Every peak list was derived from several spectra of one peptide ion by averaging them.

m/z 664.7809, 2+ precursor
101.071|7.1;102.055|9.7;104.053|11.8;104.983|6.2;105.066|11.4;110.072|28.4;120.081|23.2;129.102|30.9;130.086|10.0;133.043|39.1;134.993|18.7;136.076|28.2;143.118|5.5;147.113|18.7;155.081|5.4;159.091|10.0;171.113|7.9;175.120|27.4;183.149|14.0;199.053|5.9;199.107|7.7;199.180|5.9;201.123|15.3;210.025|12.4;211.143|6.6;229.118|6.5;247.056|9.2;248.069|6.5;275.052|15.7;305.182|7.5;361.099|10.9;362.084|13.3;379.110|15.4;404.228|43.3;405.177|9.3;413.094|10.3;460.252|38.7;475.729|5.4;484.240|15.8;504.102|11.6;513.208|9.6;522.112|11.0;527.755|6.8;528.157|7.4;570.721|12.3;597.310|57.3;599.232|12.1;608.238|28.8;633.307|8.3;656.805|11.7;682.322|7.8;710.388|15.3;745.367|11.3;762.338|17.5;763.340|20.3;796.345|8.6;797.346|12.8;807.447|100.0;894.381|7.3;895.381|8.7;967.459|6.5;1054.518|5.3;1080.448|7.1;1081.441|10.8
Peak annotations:
m/z 807.447: y7
m/z 597.310: y5
m/z 404.228: y7 2+
m/z 133.043: imm C(cam)
m/z 460.252: y4
m/z 110.072: imm H
m/z 484.240: y8 2+
m/z 275.052: b2
m/z 379.110: internal-MSC[Carbamidomethyl]
m/z 710.388: y6
m/z 183.149: internal-PL-CO
m/z 362.084: b3
m/z 570.721: b9 2+
m/z 599.232: b10 2+
m/z 104.053: imm M
m/z 504.102: b4-H2O
m/z 522.112: b4
m/z 361.099: internal-MSC[Carbamidomethyl]-H2O
m/z 513.208: b8 2+
m/z 247.056: a2
m/z 171.113: y2-H2O
m/z 527.755: y9 2+
m/z 211.143: internal-PL
m/z 967.459: y8
m/z 248.069: internal-SC[Carbamidomethyl]
m/z 475.729: y8-NH3 2+
m/z 1054.518: y9
Likeliest peptide: C[Pyro-carbamidomethyl]MSC[Carbamidomethyl]PLHRDGI
Est. probability: 99%
Theoretical neutral mass: 1327.5471 Da | Residues whose order the peaks leave open: C1-M2

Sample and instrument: Organism(s): Escherichia coli. Fragmentation used: HCD.